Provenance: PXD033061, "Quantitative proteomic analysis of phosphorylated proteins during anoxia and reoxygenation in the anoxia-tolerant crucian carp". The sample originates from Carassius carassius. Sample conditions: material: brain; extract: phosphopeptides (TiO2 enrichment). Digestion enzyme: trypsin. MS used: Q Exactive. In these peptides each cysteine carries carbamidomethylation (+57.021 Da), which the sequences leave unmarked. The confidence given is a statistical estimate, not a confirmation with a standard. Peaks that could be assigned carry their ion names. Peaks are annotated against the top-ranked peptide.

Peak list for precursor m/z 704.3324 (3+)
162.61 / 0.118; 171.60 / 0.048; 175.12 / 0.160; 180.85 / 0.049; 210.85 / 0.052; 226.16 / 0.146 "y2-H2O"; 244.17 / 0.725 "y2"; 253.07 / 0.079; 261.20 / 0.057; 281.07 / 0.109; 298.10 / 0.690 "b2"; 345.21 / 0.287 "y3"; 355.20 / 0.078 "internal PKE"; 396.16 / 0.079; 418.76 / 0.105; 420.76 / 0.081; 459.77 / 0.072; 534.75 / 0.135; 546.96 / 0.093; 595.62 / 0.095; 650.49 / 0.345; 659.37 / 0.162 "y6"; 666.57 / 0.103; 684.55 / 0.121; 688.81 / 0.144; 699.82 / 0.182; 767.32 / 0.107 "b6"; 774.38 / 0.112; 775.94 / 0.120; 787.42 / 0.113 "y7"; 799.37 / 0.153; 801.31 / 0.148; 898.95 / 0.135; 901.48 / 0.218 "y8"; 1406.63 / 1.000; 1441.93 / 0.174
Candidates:
1) CHPKEDESLNNQNSLTPK (90%)
PTMs: only the fixed ones
Formula: C86H139N27O33S
Calculated monoisotopic mass: 2109.9749 Da
Bond coverage: 7 of 17
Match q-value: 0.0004
From protein: Chondroitin sulfate proteoglycan 5b isoform X1 (cspg5b, A0A6P6RIY3)
Location: 424-441
Observed mass: 2109.975 Da
Order taken from the database: C1-H2, P3-D6, E7-N10, N13-L15, P17-K18